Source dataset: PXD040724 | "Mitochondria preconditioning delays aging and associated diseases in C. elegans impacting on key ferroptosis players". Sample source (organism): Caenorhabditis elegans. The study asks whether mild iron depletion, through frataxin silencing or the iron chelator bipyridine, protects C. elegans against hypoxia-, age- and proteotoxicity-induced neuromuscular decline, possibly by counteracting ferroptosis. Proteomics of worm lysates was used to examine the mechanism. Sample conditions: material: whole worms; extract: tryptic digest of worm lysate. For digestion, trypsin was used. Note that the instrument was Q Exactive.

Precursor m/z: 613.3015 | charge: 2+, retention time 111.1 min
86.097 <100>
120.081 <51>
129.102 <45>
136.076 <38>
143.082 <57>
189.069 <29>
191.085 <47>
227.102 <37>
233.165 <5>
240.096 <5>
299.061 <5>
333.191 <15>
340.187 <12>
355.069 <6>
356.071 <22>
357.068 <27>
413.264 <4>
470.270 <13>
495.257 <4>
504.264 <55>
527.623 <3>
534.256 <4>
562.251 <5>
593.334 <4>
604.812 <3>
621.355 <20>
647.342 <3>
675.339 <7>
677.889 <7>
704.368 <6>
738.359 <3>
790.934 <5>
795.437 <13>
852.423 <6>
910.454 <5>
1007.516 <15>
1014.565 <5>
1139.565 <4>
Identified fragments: immonium L/I 86.10 | immonium F 120.08 | y1-18 129.10 | a2 191.09 | y2 333.19 | y8-18(2+) 495.26 | y8(2+) 504.26 | PDTTF internal 562.25 | y4 593.33 | y6 795.44 | y7 910.45 | y8 1007.52
Potential peptides:
  SMPDTTFIWK (99%)
Intensity explained: 52%
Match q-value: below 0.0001
Observed mass: 1224.588 Da